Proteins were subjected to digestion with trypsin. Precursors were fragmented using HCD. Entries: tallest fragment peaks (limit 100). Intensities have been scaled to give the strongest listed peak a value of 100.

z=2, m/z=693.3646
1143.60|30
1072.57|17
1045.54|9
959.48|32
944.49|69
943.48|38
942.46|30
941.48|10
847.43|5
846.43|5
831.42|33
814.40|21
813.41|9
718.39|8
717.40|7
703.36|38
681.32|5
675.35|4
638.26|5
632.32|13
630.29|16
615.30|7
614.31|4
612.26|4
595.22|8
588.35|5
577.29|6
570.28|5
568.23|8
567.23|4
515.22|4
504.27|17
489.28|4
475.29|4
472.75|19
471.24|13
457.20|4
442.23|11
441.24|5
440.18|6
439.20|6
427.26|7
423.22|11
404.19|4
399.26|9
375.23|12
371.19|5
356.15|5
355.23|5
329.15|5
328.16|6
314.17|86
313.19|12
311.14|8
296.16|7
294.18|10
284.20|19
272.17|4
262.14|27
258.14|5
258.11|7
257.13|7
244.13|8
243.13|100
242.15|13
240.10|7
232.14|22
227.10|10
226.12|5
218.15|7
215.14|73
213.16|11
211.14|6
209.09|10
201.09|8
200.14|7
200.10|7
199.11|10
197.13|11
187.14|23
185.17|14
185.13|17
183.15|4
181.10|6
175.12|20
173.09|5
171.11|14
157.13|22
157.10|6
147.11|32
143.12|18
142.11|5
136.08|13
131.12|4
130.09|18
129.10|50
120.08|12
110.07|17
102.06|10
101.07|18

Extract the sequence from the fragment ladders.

Precursor m/z 693.3646 at 2+ works out to 1384.715 Da neutral mass.

The y series goes from the C-terminus, and its starting value is water plus a proton (19.018):
y1 147.11: +128.09 = K
y2 262.14: +115.03 = D
y3 375.23: +113.09 = L/I
y4 504.27: +129.04 = E
y5 632.32: +128.05 = Q
y6 703.36: +71.04 = A
y7 831.42: +128.06 = Q
y8 959.48: +128.06 = Q
y9 1072.57: +113.09 = L/I
y10 1143.60: +71.03 = A
From the final y ion to the full peptide (MH+): 242.12 = a gap, perhaps E + L/I, or K + N

From the N-terminus, the b series, with one proton (1.007) as its origin:
b2 243.13: +242.12 = a gap, perhaps E + L/I, or K + N
b3 314.17: +71.04 = A
b4 427.26: +113.09 = L/I

Together the steps give [gap 242.12]ALQQAQELDK, with each open stretch written as its mass. Read L as L or I.

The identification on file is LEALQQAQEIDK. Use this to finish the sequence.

242.12: LE, 242.127 by calculation
Whole peptide: calculated 1384.720 Da, measured 1384.715.

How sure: very high, 99%
Annotated peaks: 101.07 is Imm-Q, 102.06 is Imm-E, 129.10 is y1-H2O, 130.09 is y1-NH3, 147.11 is y1, 157.13 is internal AL-CO, 173.09 is internal EA-CO, 185.13 is internal AL, 200.10 is internal QA, 201.09 is internal EA, 215.14 is a2, 240.10 is internal QE-H2O, 242.15 is internal LQ, 243.13 is b2, 257.13 is internal QQ, 258.11 is internal QE, 262.14 is y2, 296.16 is b3-H2O, 311.14 is internal AQE-H2O, 313.19 is internal ALQ, 314.17 is b3, 328.16 is internal QQA, 329.15 is internal AQE, 371.19 is internal QEI, 375.23 is y3, 399.26 is a4, 427.26 is b4, 442.23 is internal EALQ, 457.20 is internal QAQE, 471.24 is y8-H2O^2, 504.27 is y4, 614.31 is y5-H2O, 615.30 is y5-NH3, 632.32 is y5, 703.36 is y6, 813.41 is y7-H2O, 814.40 is y7-NH3, 831.42 is y7, 941.48 is y8-H2O, 942.46 is y8-NH3, 959.48 is y8, 1072.57 is y9, 1143.60 is y10
Apparently also in the isolation window: EPLTPEEVQSVR [z=2] - 175.12 is y1, 227.10 is b2, 489.28 is y4, 588.35 is y5, 717.40 is y6, 846.43 is y7, 943.48 is y8